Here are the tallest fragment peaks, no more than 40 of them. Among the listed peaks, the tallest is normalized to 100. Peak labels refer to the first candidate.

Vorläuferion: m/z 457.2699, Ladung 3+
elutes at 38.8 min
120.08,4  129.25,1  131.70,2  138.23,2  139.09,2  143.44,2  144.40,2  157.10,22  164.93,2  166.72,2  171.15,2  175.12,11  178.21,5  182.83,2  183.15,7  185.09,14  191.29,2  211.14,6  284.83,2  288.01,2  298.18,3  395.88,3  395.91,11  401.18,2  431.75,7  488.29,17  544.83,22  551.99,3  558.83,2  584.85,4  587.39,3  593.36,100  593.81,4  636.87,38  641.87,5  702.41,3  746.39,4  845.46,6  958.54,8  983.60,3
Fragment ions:
120.08 → imm. F
157.10 → a2
175.12 → y1
183.15 → int. PL-CO
185.09 → b2
211.14 → int. PL
298.18 → int. SPL
395.91 → y10+++
431.75 → y7++
488.29 → y8++
544.83 → y9++
584.85 → y10-NH3++
593.36 → y10++
636.87 → y11++
746.39 → y6-NH3
845.46 → y7-NH3
958.54 → y8-NH3
Best candidate: PSPLLVGREFVR
Confidence: 99%
Molecular formula: C63H104N18O16 | Mass error: +0.1 ppm | Bonds covered: 6 of 11 | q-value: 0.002 | Precursor neutral mass: 1368.788 Da | Order not shown by the fragments: V6-V11

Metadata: Species listed for the study: Homo sapiens and Rattus norvegicus. Recorded for this sample: strain: H9c2; material: cardiomyoblast cells, GFP-Trap eluate gel band; genotype: overexpression of human EGFP-G3BP1 (adenovirus); dose: MOI 50; time: 24 h after transduction; medium: DMEM with 10% fetal bovine serum; extract: GFP-Trap pull-down, in-gel trypsin digest; fraction: gel bands a-b (~79 kDa doublet). The digesting enzyme was trypsin. Instrument: Orbitrap Fusion Lumos (fragmentation by HCD).